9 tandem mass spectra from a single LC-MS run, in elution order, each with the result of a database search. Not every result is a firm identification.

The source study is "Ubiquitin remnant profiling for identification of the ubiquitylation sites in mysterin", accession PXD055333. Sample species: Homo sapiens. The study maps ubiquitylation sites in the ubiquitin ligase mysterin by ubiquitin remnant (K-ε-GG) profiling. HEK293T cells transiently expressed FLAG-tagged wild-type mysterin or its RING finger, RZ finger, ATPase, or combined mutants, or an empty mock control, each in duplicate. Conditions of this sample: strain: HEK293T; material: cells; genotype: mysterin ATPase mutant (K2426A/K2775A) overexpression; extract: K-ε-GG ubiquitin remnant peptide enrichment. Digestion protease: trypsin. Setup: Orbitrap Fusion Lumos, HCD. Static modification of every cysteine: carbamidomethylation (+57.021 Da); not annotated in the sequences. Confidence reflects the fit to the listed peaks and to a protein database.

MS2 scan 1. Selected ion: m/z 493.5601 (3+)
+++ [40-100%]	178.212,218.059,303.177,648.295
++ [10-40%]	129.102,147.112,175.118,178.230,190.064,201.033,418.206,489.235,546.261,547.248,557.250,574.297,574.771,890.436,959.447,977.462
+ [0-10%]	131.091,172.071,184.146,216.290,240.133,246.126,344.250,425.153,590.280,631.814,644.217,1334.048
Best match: GCLGNSK[+114.0429]TEDQR
How sure: 0.99
Mods: a diglycine remnant of ubiquitin on K7
Error: +0.3 ppm
Matched intensity: 60%
Precursor neutral mass: 1477.658 Da
Residues whose order the peaks leave open: G1-C2
Annotation:
m/z 172.071: int. GN
m/z 175.118: y1
m/z 190.064: a2
m/z 218.059: b2
m/z 303.177: y2
m/z 418.206: y3
m/z 489.235: y7++
m/z 546.261: y8++
m/z 547.248: y4
m/z 574.771: y9++
m/z 648.295: y5
m/z 890.436: y6
m/z 959.447: y7-H2O
m/z 977.462: y7

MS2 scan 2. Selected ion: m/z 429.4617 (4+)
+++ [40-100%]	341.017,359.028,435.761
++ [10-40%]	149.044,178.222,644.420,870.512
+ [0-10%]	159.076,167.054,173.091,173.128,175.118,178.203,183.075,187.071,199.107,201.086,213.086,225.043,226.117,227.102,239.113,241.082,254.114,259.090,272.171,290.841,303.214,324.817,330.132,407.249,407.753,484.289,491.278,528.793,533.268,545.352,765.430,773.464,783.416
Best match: EAAEEEGEPEVK[+114.0429]KR
How sure: 0.90
Lower-ranked matches: EAAEEEGEPEVKK[+114.0429]R (prob. 0.05)
Mods: a diglycine remnant of ubiquitin on K12
Error: +0.4 ppm
Matched intensity: 34%
Precursor neutral mass: 1713.818 Da
Residues whose order the peaks leave open: E1-A2, A3-E6, G7-E8
Annotation, assuming the first:
m/z 173.091: a2
m/z 175.118: y1
m/z 183.075: b2-H2O
m/z 201.086: b2
m/z 254.114: b3-H2O
m/z 290.841: y6+++
m/z 303.214: y2
m/z 330.132: int. AEE
m/z 435.761: y6++
m/z 491.278: y7-H2O++
m/z 528.793: y8++
m/z 545.352: y3
m/z 644.420: y4
m/z 773.464: y5
m/z 870.512: y6

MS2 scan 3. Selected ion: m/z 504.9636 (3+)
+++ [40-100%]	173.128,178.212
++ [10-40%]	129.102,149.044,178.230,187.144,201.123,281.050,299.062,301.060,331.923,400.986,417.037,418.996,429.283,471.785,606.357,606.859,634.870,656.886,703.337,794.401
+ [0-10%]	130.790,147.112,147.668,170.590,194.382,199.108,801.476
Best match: TVTPAK[+114.0429]AVTTPGKK
How sure: 0.90
Mods: a diglycine remnant of ubiquitin on K6
Error: +1.2 ppm
Matched intensity: 33%
Precursor neutral mass: 1511.869 Da
Residues whose order the peaks leave open: T1-V2, P4-K6, A7-T10, P11-K13
Annotation:
m/z 129.102: y1-H2O
m/z 147.112: y1
m/z 173.128: a2
m/z 201.123: b2
m/z 429.283: y4
m/z 606.357: y11++
m/z 606.859: y11++ iso1
m/z 656.886: y12++
m/z 801.476: y8

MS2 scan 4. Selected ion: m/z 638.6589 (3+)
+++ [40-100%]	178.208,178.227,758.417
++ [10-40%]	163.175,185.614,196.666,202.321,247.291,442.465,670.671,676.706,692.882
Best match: [+42.0106]-MNNQK[+114.0429]QQKPTLSGQR
How sure: 0.35
Lower-ranked matches: [+42.0106]-MNNQKQQK[+114.0429]PTLSGQR (prob. 0.25)
Precursor neutral mass: 1912.955 Da
Annotation, assuming the first:
m/z 692.882: y11++
m/z 758.417: y7

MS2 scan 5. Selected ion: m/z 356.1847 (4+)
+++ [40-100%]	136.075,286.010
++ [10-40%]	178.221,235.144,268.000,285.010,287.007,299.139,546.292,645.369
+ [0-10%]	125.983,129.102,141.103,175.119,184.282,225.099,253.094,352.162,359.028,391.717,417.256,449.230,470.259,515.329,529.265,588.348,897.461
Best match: VYYVDHVEK[+114.0429]R
How sure: 0.99
Mods: a diglycine remnant of ubiquitin on K9
Error: -0.2 ppm
Matched intensity: 53%
Precursor neutral mass: 1420.710 Da
Residues whose order the peaks leave open: V1-V4
Annotation:
m/z 136.075: imm(Y)
m/z 175.119: y1
m/z 225.099: int. DH-CO
m/z 235.144: a2
m/z 253.094: int. DH
m/z 352.162: int. VDH
m/z 391.717: y5++
m/z 417.256: y2
m/z 449.230: y6++
m/z 529.265: y3-NH3
m/z 546.292: y3
m/z 645.369: y4
m/z 897.461: y6

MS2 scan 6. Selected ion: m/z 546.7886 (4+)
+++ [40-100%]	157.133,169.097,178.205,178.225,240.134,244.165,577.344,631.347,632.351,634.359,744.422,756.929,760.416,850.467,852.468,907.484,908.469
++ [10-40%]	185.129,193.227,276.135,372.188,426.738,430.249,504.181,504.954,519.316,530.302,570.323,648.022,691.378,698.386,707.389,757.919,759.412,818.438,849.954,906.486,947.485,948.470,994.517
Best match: NEK[+114.0429]GEVEQEKLDKIWPK
How sure: 0.90
Mods: a diglycine remnant of ubiquitin on K3
Error: +1.4 ppm
Matched intensity: 24%
Precursor neutral mass: 2183.125 Da
Residues whose order the peaks leave open: N1-K3, G4-E5, E7-I14, P16-K17
Annotation:
m/z 244.165: y2
m/z 430.249: y3
m/z 504.954: y12+++
m/z 570.323: y9-NH3++
m/z 634.359: y10-NH3++
m/z 698.386: y11-H2O++
m/z 707.389: y11++
m/z 756.929: y12++
m/z 849.954: y14++

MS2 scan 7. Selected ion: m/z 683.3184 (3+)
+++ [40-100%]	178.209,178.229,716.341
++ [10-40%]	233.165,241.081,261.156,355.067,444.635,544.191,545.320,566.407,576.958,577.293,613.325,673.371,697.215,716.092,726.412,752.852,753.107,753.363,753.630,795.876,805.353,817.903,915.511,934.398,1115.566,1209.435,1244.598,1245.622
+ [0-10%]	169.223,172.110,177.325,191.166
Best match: LK[+114.0429]EQLLDCEGEDGWNK
How sure: 0.90
Mods: a diglycine remnant of ubiquitin on K2
Error: +0.8 ppm
Matched intensity: 18%
Precursor neutral mass: 2046.933 Da
Residues whose order the peaks leave open: L1-Q4, D7-C8, G10-W14, N15-K16
Annotation:
m/z 261.156: y2
m/z 613.325: b4
m/z 726.412: b5
m/z 805.353: y7
m/z 934.398: y8
m/z 1209.435: y10

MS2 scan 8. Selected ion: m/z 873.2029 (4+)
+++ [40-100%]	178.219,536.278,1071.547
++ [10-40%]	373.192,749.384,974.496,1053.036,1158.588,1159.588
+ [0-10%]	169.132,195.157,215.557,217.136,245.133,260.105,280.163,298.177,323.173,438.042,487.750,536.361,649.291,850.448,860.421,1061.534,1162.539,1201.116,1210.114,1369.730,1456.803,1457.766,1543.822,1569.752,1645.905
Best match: LMQMSLATSGVK[+114.0429]AHPPVTSAPLSPPQPNDLYK
How sure: 0.60
Precursor neutral mass: 3488.782 Da
Annotation:
m/z 217.136: a2
m/z 245.133: b2
m/z 260.105: int. MQ
m/z 298.177: int. PVT
m/z 323.173: int. PPQ
m/z 373.192: b3
m/z 487.750: y8++
m/z 536.278: y9++
m/z 649.291: int. PPQPND
m/z 749.384: y6
m/z 860.421: y7-NH3
m/z 974.496: y8
m/z 1053.036: b20-NH3++
m/z 1061.534: b20++
m/z 1071.547: y9
m/z 1158.588: y10
m/z 1159.588: y10 iso1
m/z 1201.116: b23-H2O++
m/z 1210.114: b23++

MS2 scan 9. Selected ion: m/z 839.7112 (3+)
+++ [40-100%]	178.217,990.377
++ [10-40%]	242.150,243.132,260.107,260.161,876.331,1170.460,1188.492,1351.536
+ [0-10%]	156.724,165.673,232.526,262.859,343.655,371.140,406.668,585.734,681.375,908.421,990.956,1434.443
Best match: M[+15.9949]QNHGYENPTYK[+114.0429]YLEQMQI
How sure: 0.90
Mods: oxidation on M1 and a diglycine remnant of ubiquitin on K12
Error: +0.7 ppm
Matched intensity: 44%
Precursor neutral mass: 2516.112 Da
Residues whose order the peaks leave open: M1-E7, P9-T10, K12-M17, Q18-I19
Annotation:
m/z 242.150: y2-H2O
m/z 243.132: y2-NH3
m/z 260.161: y2
m/z 585.734: b10-H2O++
m/z 876.331: b7
m/z 990.377: b8
m/z 1170.460: b10-H2O
m/z 1188.492: b10
m/z 1351.536: b11